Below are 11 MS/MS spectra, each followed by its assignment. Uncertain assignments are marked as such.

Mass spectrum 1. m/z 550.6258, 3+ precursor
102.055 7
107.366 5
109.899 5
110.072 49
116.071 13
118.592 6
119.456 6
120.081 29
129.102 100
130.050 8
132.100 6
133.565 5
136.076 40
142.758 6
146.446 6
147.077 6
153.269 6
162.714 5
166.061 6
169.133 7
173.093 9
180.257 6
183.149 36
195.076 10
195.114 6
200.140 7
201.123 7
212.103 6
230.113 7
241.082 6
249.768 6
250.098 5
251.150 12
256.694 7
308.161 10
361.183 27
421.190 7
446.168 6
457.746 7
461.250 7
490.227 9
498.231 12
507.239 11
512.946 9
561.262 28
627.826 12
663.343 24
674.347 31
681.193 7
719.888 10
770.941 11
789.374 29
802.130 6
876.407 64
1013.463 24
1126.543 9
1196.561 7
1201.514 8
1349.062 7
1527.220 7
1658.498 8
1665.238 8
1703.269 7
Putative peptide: NPIAKIHSDLAEERG
ID confidence: confident
Alternative assignments: n/a
Mass error: +1.4 ppm
Cleavages seen: 11 of 14
Order taken from the database: N1-P2, E13-G15
Annotation:
102.055 7 imm E
107.366 5 ?
109.899 5 ?
110.072 49 imm H
116.071 13 ?
118.592 6 ?
119.456 6 ?
120.081 29 ?
129.102 100 ?
130.050 8 ?
132.100 6 ?
133.565 5 ?
136.076 40 ?
142.758 6 ?
146.446 6 ?
147.077 6 ?
153.269 6 ?
162.714 5 ?
166.061 6 ?
169.133 7 ?
173.093 9 ?
180.257 6 ?
183.149 36 ?
195.076 10 b2-NH3
195.114 6 ?
200.140 7 internal AK
201.123 7 ?
212.103 6 b2
230.113 7 ?
241.082 6 ?
249.768 6 ?
250.098 5 ?
251.150 12 internal IH
256.694 7 ?
308.161 10 b3-NH3
361.183 27 y3
421.190 7 ?
446.168 6 ?
457.746 7 ?
461.250 7 ?
490.227 9 y4
498.231 12 y9-H2O 2+
507.239 11 y9 2+
512.946 9 ?
561.262 28 y5
627.826 12 y11 2+
663.343 24 y12 2+
674.347 31 y6
681.193 7 ?
719.888 10 y13 2+
770.941 11 ?
789.374 29 y7
802.130 6 ?
876.407 64 y8
1013.463 24 y9
1126.543 9 y10
1196.561 7 ?
1201.514 8 ?
1349.062 7 ?
1527.220 7 ?
1658.498 8 ?
1665.238 8 ?
1703.269 7 ?

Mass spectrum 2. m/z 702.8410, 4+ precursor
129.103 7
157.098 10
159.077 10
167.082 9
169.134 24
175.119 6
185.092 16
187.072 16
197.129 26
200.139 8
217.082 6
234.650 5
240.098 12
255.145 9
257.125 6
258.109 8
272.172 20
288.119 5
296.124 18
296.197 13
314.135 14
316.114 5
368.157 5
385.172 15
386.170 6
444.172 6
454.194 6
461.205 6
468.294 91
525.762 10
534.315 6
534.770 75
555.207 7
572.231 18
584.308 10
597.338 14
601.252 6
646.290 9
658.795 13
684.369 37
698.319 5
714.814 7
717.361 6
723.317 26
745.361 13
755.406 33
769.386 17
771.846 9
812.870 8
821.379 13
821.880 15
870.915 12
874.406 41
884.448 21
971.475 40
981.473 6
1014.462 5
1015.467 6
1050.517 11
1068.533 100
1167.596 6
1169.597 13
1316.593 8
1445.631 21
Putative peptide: GEEQQPPHEANVEPVVPSEASEPVPR
ID confidence: confident
Alternative assignments: n/a
Mass error: -0.5 ppm
Cleavages seen: 17 of 25
Order taken from the database: G1-E2, P6-V12, P23-V24
Annotation:
129.103 7 ?
157.098 10 internal PS-CO
159.077 10 a2
167.082 9 internal PS-H2O
169.134 24 internal PV-CO
175.119 6 y1
185.092 16 internal PS
187.072 16 b2
197.129 26 internal PV
200.139 8 ?
217.082 6 internal SE
234.650 5 y4 2+
240.098 12 internal EQ-H2O
255.145 9 y2-NH3
257.125 6 internal QQ
258.109 8 internal EQ
272.172 20 y2
288.119 5 a3
296.124 18 internal PSE-H2O
296.197 13 internal PVV
314.135 14 internal PSE
316.114 5 b3
368.157 5 internal EQQ-H2O
385.172 15 internal PSEA
386.170 6 internal EQQ
444.172 6 b4
454.194 6 ?
461.205 6 ?
468.294 91 y4
525.762 10 y10-H2O 2+
534.315 6 ?
534.770 75 y10 2+
555.207 7 b5-NH3
572.231 18 b5
584.308 10 y11 2+
597.338 14 y5
601.252 6 ?
646.290 9 ?
658.795 13 b12 2+
684.369 37 y6
698.319 5 ?
714.814 7 ?
717.361 6 ?
723.317 26 b13 2+
745.361 13 ?
755.406 33 y7
769.386 17 ?
771.846 9 b14 2+
812.870 8 b15-NH3 2+
821.379 13 b15 2+
821.880 15 b15 2+ isotope
870.915 12 b16 2+
874.406 41 ?
884.448 21 y8
971.475 40 y9
981.473 6 ?
1014.462 5 ?
1015.467 6 ?
1050.517 11 y10-H2O
1068.533 100 y10
1167.596 6 y11
1169.597 13 ?
1316.593 8 b12
1445.631 21 b13

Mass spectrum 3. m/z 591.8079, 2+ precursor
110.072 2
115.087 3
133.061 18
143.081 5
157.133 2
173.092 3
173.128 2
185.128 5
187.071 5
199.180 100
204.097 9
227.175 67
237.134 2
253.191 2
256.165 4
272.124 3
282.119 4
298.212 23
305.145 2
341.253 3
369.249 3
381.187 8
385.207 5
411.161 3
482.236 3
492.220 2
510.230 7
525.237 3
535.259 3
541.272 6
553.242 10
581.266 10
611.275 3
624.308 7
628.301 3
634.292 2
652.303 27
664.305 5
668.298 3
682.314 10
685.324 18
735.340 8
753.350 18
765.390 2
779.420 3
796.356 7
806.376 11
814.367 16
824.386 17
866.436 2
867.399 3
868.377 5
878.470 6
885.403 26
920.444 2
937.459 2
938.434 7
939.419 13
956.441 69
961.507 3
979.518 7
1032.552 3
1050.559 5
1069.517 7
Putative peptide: LLAAEGSHVTAN
ID confidence: confident
Alternative assignments: n/a
Mass error: -2.4 ppm
Cleavages seen: 10 of 11
Order taken from the database: H8-V9
Annotation:
110.072 2 imm H
115.087 3 internal AA-CO
133.061 18 y1
143.081 5 internal AA
157.133 2 internal LA-CO
173.092 3 internal TA
173.128 2 ?
185.128 5 internal LA
187.071 5 y2-NH3
199.180 100 a2
204.097 9 y2
227.175 67 b2
237.134 2 internal HV
253.191 2 ?
256.165 4 internal LAA
272.124 3 internal AAE
282.119 4 internal GSH
298.212 23 b3
305.145 2 y3
341.253 3 a4
369.249 3 b4
381.187 8 internal GSHV
385.207 5 internal LAAE
411.161 3 internal EGSH
482.236 3 ?
492.220 2 ?
510.230 7 ?
525.237 3 ?
535.259 3 ?
541.272 6 y5
553.242 10 ?
581.266 10 ?
611.275 3 y6-NH3
624.308 7 ?
628.301 3 y6
634.292 2 ?
652.303 27 ?
664.305 5 ?
668.298 3 y7-NH3
682.314 10 ?
685.324 18 y7
735.340 8 ?
753.350 18 ?
765.390 2 ?
779.420 3 ?
796.356 7 y8-H2O
806.376 11 ?
814.367 16 y8
824.386 17 ?
866.436 2 ?
867.399 3 y9-H2O
868.377 5 y9-NH3
878.470 6 b9
885.403 26 y9
920.444 2 ?
937.459 2 ?
938.434 7 y10-H2O
939.419 13 y10-NH3
956.441 69 y10
961.507 3 b10-H2O
979.518 7 b10
1032.552 3 b11-H2O
1050.559 5 b11
1069.517 7 y11

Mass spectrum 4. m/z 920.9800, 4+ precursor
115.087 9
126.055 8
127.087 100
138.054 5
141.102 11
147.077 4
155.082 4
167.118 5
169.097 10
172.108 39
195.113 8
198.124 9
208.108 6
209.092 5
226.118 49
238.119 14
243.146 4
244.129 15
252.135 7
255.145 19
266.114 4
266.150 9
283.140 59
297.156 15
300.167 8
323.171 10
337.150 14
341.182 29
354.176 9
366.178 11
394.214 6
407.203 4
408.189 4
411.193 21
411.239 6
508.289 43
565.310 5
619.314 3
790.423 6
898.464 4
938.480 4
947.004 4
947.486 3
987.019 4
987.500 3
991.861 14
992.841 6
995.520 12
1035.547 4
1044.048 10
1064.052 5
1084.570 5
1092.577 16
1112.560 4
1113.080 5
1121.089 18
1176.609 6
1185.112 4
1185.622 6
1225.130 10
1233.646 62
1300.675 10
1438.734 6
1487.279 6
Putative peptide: NPQQPQAPPAGKPQGPPPPPQGGRPPRPAQGQQPPQ at M+1
ID confidence: likely
Alternative assignments: n/a
Annotation:
115.087 9 ?
126.055 8 ?
127.087 100 ?
138.054 5 ?
141.102 11 ?
147.077 4 y1
155.082 4 ?
167.118 5 ?
169.097 10 ?
172.108 39 ?
195.113 8 ?
198.124 9 ?
208.108 6 ?
209.092 5 ?
226.118 49 y2-H2O
238.119 14 ?
243.146 4 ?
244.129 15 y2
252.135 7 internal GPP
255.145 19 ?
266.114 4 ?
266.150 9 internal APP
283.140 59 internal PQG
297.156 15 internal PQA
300.167 8 ?
323.171 10 y3-H2O
337.150 14 ?
341.182 29 y3
354.176 9 internal PQQ
366.178 11 ?
394.214 6 ?
407.203 4 ?
408.189 4 ?
411.193 21 ?
411.239 6 internal GKPQ
508.289 43 ?
565.310 5 ?
619.314 3 ?
790.423 6 y23 3+
898.464 4 y17 2+
938.480 4 y18-NH3 2+
947.004 4 y18 2+
947.486 3 ?
987.019 4 y19-NH3 2+
987.500 3 ?
991.861 14 ?
992.841 6 ?
995.520 12 y19 2+
1035.547 4 y20-NH3 2+
1044.048 10 y20 2+
1064.052 5 ?
1084.570 5 ?
1092.577 16 y21 2+
1112.560 4 b23 2+
1113.080 5 ?
1121.089 18 y22 2+
1176.609 6 y23-NH3 2+
1185.112 4 y23 2+
1185.622 6 y23 2+ isotope
1225.130 10 y24-NH3 2+
1233.646 62 y24 2+
1300.675 10 y12
1438.734 6 ?
1487.279 6 ?

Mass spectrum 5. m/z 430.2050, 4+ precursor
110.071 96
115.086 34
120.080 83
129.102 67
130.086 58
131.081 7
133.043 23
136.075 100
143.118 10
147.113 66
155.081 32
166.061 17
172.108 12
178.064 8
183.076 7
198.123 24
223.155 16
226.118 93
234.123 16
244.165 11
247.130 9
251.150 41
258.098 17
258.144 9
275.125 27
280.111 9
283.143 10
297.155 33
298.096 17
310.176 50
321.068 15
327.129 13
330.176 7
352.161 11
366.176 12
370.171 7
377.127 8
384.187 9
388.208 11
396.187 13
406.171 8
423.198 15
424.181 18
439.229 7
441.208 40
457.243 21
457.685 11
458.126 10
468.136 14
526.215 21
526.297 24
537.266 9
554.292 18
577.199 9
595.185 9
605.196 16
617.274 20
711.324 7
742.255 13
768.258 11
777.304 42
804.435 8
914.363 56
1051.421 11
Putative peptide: PQASGLLHHC(+57.02)C(+57.02)FYK
ID confidence: confident
Alternative assignments: n/a
Mass error: +2.6 ppm
Cleavages seen: 12 of 13
Order taken from the database: P1-Q2
Annotation:
110.071 96 imm H
115.086 34 ?
120.080 83 imm F
129.102 67 y1-H2O
130.086 58 y1-NH3
131.081 7 ?
133.043 23 imm C(cam)
136.075 100 imm Y
143.118 10 ?
147.113 66 y1
155.081 32 ?
166.061 17 ?
172.108 12 ?
178.064 8 ?
183.076 7 ?
198.123 24 a2
223.155 16 internal LH-CO
226.118 93 b2
234.123 16 ?
244.165 11 ?
247.130 9 internal HH-CO
251.150 41 internal LH
258.098 17 ?
258.144 9 internal SGL
275.125 27 internal HH
280.111 9 ?
283.143 10 ?
297.155 33 b3
298.096 17 internal HC(+57.02)
310.176 50 y2
321.068 15 internal C(+57.02)C(+57.02)
327.129 13 ?
330.176 7 ?
352.161 11 ?
366.176 12 b4-H2O
370.171 7 ?
377.127 8 ?
384.187 9 b4
388.208 11 internal LHH
396.187 13 ?
406.171 8 ?
423.198 15 b5-H2O
424.181 18 b5-NH3
439.229 7 ?
441.208 40 b5
457.243 21 y3
457.685 11 y6 2+
458.126 10 internal HC(+57.02)C(+57.02)
468.136 14 internal C(+57.02)C(+57.02)F
526.215 21 y7 2+
526.297 24 a6
537.266 9 b6-NH3
554.292 18 b6
577.199 9 ?
595.185 9 internal HHC(+57.02)C(+57.02)
605.196 16 internal HC(+57.02)C(+57.02)F
617.274 20 y4
711.324 7 y11 2+
742.255 13 ?
768.258 11 ?
777.304 42 y5
804.435 8 b8
914.363 56 y6
1051.421 11 y7

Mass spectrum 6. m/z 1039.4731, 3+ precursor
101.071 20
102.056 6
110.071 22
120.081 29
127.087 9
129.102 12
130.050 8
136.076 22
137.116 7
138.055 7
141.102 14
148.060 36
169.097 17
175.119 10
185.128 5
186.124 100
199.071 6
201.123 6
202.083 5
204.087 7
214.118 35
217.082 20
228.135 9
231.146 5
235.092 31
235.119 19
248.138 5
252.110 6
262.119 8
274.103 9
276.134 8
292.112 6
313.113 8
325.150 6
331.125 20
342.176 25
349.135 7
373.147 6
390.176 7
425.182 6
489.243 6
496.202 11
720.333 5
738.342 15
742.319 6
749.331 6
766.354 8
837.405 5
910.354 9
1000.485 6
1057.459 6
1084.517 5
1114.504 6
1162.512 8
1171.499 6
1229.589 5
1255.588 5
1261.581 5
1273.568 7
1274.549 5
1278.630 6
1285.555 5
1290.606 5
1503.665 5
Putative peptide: NVQFNYPHTSVTDVTQNNFHNYFGGSE
ID confidence: probable
Alternative assignments: n/a
Mass error: +8.9 ppm
Cleavages seen: 11 of 26
Order taken from the database: N1-V2, N5-Y6, P7-D13, V14-F19, H20-Y22
Annotation:
101.071 20 imm Q
102.056 6 imm E
110.071 22 imm H
120.081 29 imm F
127.087 9 ?
129.102 12 ?
130.050 8 y1-H2O
136.076 22 imm Y
137.116 7 ?
138.055 7 ?
141.102 14 ?
148.060 36 y1
169.097 17 ?
175.119 10 ?
185.128 5 ?
186.124 100 a2
199.071 6 ?
201.123 6 internal VT
202.083 5 internal GGS
204.087 7 ?
214.118 35 b2
217.082 20 y2-H2O
228.135 9 internal VQ
231.146 5 ?
235.092 31 y2
235.119 19 internal PH
248.138 5 internal QF-CO
252.110 6 internal HN
262.119 8 internal FN
274.103 9 y3-H2O
276.134 8 internal QF
292.112 6 y3
313.113 8 ?
325.150 6 b3-NH3
331.125 20 y4-H2O
342.176 25 b3
349.135 7 y4
373.147 6 ?
390.176 7 internal QFN
425.182 6 internal FNY
489.243 6 b4
496.202 11 y5
720.333 5 ?
738.342 15 ?
742.319 6 ?
749.331 6 b6-NH3
766.354 8 b6
837.405 5 ?
910.354 9 y8
1000.485 6 ?
1057.459 6 ?
1084.517 5 ?
1114.504 6 ?
1162.512 8 ?
1171.499 6 ?
1229.589 5 ?
1255.588 5 ?
1261.581 5 ?
1273.568 7 ?
1274.549 5 ?
1278.630 6 ?
1285.555 5 ?
1290.606 5 ?
1503.665 5 b13

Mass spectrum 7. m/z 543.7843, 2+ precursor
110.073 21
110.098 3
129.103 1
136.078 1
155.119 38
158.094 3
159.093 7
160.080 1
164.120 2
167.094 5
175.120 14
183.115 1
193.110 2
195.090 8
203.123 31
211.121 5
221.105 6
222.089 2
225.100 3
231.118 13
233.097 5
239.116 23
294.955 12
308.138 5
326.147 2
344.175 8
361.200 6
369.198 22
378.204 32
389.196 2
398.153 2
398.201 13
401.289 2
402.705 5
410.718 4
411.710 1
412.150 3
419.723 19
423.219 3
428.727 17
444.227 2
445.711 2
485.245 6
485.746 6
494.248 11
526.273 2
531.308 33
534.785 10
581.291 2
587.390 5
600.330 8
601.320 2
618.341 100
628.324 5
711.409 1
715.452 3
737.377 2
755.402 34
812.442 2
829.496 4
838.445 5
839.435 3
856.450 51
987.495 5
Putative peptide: VMTHSGLWR
ID confidence: confident
Alternative assignments: n/a
Mass error: +9.2 ppm
Cleavages seen: 7 of 8
Order taken from the database: G6-L7
Annotation:
110.073 21 imm H
110.098 3 ?
129.103 1 ?
136.078 1 ?
155.119 38 ?
158.094 3 y1-NH3
159.093 7 imm W
160.080 1 ?
164.120 2 ?
167.094 5 ?
175.120 14 y1
183.115 1 ?
193.110 2 ?
195.090 8 ?
203.123 31 a2
211.121 5 internal TH-CO
221.105 6 internal TH-H2O
222.089 2 ?
225.100 3 internal HS
231.118 13 b2
233.097 5 internal MT
239.116 23 internal TH
294.955 12 ?
308.138 5 internal THS-H2O
326.147 2 internal THS
344.175 8 y2-NH3
361.200 6 y2
369.198 22 y6-H2O 2+
378.204 32 y6 2+
389.196 2 ?
398.153 2 ?
398.201 13 ?
401.289 2 ?
402.705 5 ?
410.718 4 ?
411.710 1 ?
412.150 3 ?
419.723 19 y7-H2O 2+
423.219 3 ?
428.727 17 y7 2+
444.227 2 internal SGLW
445.711 2 ?
485.245 6 y8-H2O 2+
485.746 6 y8-H2O 2+ isotope
494.248 11 y8 2+
526.273 2 ?
531.308 33 y4
534.785 10 ?
581.291 2 ?
587.390 5 ?
600.330 8 y5-H2O
601.320 2 y5-NH3
618.341 100 y5
628.324 5 ?
711.409 1 ?
715.452 3 ?
737.377 2 ?
755.402 34 y6
812.442 2 ?
829.496 4 ?
838.445 5 y7-H2O
839.435 3 ?
856.450 51 y7
987.495 5 y8

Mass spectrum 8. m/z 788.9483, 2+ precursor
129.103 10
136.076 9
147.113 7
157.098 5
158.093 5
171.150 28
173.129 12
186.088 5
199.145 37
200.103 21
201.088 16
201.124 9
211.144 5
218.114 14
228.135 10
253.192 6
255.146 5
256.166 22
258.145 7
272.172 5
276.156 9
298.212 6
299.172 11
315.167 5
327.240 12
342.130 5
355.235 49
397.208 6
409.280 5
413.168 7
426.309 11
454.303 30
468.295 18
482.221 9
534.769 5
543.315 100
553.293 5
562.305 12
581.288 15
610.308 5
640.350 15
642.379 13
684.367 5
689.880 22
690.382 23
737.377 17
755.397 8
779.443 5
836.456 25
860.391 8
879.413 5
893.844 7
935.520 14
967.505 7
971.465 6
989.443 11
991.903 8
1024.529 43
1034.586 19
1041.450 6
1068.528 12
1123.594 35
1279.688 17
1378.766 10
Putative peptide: VVVGVVGMGHVPGIEK
ID confidence: confident
Alternative assignments: n/a
Mass error: +0.9 ppm
Cleavages seen: 12 of 15
Order taken from the database: P12-I14
Annotation:
129.103 10 y1-H2O
136.076 9 ?
147.113 7 y1
157.098 5 internal VG
158.093 5 ?
171.150 28 a2
173.129 12 ?
186.088 5 ?
199.145 37 b2
200.103 21 ?
201.088 16 ?
201.124 9 ?
211.144 5 ?
218.114 14 ?
228.135 10 ?
253.192 6 ?
255.146 5 ?
256.166 22 internal VVG
258.145 7 y2-H2O
272.172 5 ?
276.156 9 y2
298.212 6 b3
299.172 11 ?
315.167 5 ?
327.240 12 a4
342.130 5 ?
355.235 49 b4
397.208 6 internal PGIE
409.280 5 ?
413.168 7 ?
426.309 11 a5
454.303 30 b5
468.295 18 ?
482.221 9 ?
534.769 5 ?
543.315 100 y5
553.293 5 y11-H2O 2+
562.305 12 y11 2+
581.288 15 ?
610.308 5 ?
640.350 15 y13 2+
642.379 13 y6
684.367 5 ?
689.880 22 y14 2+
690.382 23 y14 2+ isotope
737.377 17 ?
755.397 8 ?
779.443 5 y7
836.456 25 y8
860.391 8 ?
879.413 5 ?
893.844 7 ?
935.520 14 b10
967.505 7 y9
971.465 6 ?
989.443 11 ?
991.903 8 ?
1024.529 43 y10
1034.586 19 b11
1041.450 6 ?
1068.528 12 ?
1123.594 35 y11
1279.688 17 y13
1378.766 10 y14

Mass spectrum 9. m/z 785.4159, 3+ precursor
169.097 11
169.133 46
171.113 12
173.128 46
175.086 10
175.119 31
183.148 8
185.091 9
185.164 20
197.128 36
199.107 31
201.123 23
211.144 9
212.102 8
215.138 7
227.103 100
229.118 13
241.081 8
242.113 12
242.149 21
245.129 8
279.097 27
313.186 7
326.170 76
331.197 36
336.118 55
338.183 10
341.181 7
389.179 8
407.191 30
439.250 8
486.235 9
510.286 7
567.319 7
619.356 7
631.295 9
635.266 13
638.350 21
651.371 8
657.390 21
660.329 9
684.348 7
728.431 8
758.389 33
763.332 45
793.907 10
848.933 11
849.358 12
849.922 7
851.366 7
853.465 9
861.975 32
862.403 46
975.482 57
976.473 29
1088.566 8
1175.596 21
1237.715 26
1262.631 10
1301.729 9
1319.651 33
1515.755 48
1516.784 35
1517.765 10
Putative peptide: SLPEVLQAPVGSSILVQC(+57.02)HYR at M+1
ID confidence: probable
Alternative assignments: n/a
Cleavages seen: 13 of 20
Order taken from the database: S1-L2, P3-Q7, P9-V10, C18-H19
Annotation:
169.097 11 ?
169.133 46 ?
171.113 12 ?
173.128 46 a2
175.086 10 ?
175.119 31 y1
183.148 8 ?
185.091 9 ?
185.164 20 ?
197.128 36 ?
199.107 31 ?
201.123 23 b2
211.144 9 ?
212.102 8 ?
215.138 7 ?
227.103 100 ?
229.118 13 ?
241.081 8 ?
242.113 12 ?
242.149 21 ?
245.129 8 ?
279.097 27 ?
313.186 7 internal LQA
326.170 76 internal PEV
331.197 36 ?
336.118 55 ?
338.183 10 y2
341.181 7 internal PVGS
389.179 8 ?
407.191 30 ?
439.250 8 ?
486.235 9 ?
510.286 7 ?
567.319 7 ?
619.356 7 ?
631.295 9 ?
635.266 13 y4
638.350 21 internal PEVLQA
651.371 8 ?
657.390 21 ?
660.329 9 y11 2+
684.348 7 ?
728.431 8 ?
758.389 33 y13 2+
763.332 45 y5
793.907 10 y14 2+
848.933 11 y15-H2O 2+
849.358 12 ?
849.922 7 ?
851.366 7 ?
853.465 9 ?
861.975 32 ?
862.403 46 y6
975.482 57 y7
976.473 29 ?
1088.566 8 y8
1175.596 21 y9
1237.715 26 ?
1262.631 10 y10
1301.729 9 ?
1319.651 33 y11
1515.755 48 ?
1516.784 35 ?
1517.765 10 ?

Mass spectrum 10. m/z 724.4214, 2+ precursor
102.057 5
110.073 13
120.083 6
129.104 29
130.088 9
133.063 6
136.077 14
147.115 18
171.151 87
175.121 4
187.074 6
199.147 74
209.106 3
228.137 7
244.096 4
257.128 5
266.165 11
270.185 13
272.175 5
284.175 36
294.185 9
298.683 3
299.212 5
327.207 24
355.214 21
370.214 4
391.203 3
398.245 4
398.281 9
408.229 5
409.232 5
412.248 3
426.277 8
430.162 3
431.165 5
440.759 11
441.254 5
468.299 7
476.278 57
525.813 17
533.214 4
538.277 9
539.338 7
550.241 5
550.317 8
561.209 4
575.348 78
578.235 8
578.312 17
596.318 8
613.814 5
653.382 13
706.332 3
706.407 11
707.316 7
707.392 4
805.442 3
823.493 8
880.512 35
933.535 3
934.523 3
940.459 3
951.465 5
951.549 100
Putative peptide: (+42.01)-QKVVAGVANALAHK
ID confidence: confident
Alternative assignments: n/a
Mass error: -1.7 ppm
Cleavages seen: 11 of 13
Order taken from the database: Q1-K2, V7-A8
Annotation:
102.057 5 ?
110.073 13 imm H
120.083 6 ?
129.104 29 y1-H2O
130.088 9 y1-NH3
133.063 6 ?
136.077 14 ?
147.115 18 y1
171.151 87 internal VV-CO
175.121 4 ?
187.074 6 ?
199.147 74 internal VV
209.106 3 internal AH
228.137 7 internal VAG
244.096 4 ?
257.128 5 internal ANA
266.165 11 y2-H2O
270.185 13 internal VVA
272.175 5 ?
284.175 36 y2
294.185 9 ?
298.683 3 ?
299.212 5 ?
327.207 24 internal VVAG
355.214 21 y3
370.214 4 internal ANAL
391.203 3 ?
398.245 4 b3
398.281 9 internal KVVA
408.229 5 ?
409.232 5 ?
412.248 3 y8 2+
426.277 8 ?
430.162 3 ?
431.165 5 ?
440.759 11 y9 2+
441.254 5 ?
468.299 7 y4
476.278 57 y10 2+
525.813 17 y11 2+
533.214 4 ?
538.277 9 ?
539.338 7 y5
550.241 5 ?
550.317 8 ?
561.209 4 ?
575.348 78 y12 2+
578.235 8 ?
578.312 17 ?
596.318 8 ?
613.814 5 ?
653.382 13 y6
706.332 3 ?
706.407 11 ?
707.316 7 ?
707.392 4 y7-NH3
805.442 3 ?
823.493 8 y8
880.512 35 y9
933.535 3 ?
934.523 3 y10-NH3
940.459 3 ?
951.465 5 ?
951.549 100 y10

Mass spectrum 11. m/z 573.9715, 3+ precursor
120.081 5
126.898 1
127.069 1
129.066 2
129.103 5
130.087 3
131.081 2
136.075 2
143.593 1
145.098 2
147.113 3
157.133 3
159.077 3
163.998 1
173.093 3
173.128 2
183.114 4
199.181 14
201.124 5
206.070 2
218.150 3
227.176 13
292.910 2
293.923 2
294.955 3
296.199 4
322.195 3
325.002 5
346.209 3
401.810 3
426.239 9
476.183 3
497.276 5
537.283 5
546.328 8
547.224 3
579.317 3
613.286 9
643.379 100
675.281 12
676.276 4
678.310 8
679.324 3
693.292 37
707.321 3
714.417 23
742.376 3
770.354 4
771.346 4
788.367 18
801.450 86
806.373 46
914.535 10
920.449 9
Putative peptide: ATM(+15.99)SSAQLISAPSLQAK
ID confidence: confident
Alternative assignments: n/a
Mass error: +3.1 ppm
Cleavages seen: 10 of 16
Order taken from the database: A1-T2, M3-Q7, S13-L14
Annotation:
120.081 5 ?
126.898 1 ?
127.069 1 ?
129.066 2 ?
129.103 5 y1-H2O
130.087 3 y1-NH3
131.081 2 internal SA-CO
136.075 2 ?
143.593 1 ?
145.098 2 a2
147.113 3 y1
157.133 3 ?
159.077 3 internal SA
163.998 1 ?
173.093 3 b2
173.128 2 ?
183.114 4 ?
199.181 14 internal LI-CO
201.124 5 y2-NH3
206.070 2 ?
218.150 3 y2
227.176 13 internal LI
292.910 2 ?
293.923 2 ?
294.955 3 ?
296.199 4 ?
322.195 3 y6 2+
325.002 5 ?
346.209 3 y3
401.810 3 ?
426.239 9 internal PSLQ
476.183 3 b5-H2O
497.276 5 internal PSLQA
537.283 5 ?
546.328 8 y5
547.224 3 b6-H2O
579.317 3 ?
613.286 9 ?
643.379 100 y6
675.281 12 b7-H2O
676.276 4 ?
678.310 8 ?
679.324 3 ?
693.292 37 b7
707.321 3 ?
714.417 23 y7
742.376 3 b8-CH4SO
770.354 4 ?
771.346 4 ?
788.367 18 b8-H2O
801.450 86 y8
806.373 46 b8
914.535 10 y9
920.449 9 ?

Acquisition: The biological source of the sample is Homo sapiens. MS/MS fragmentation: HCD.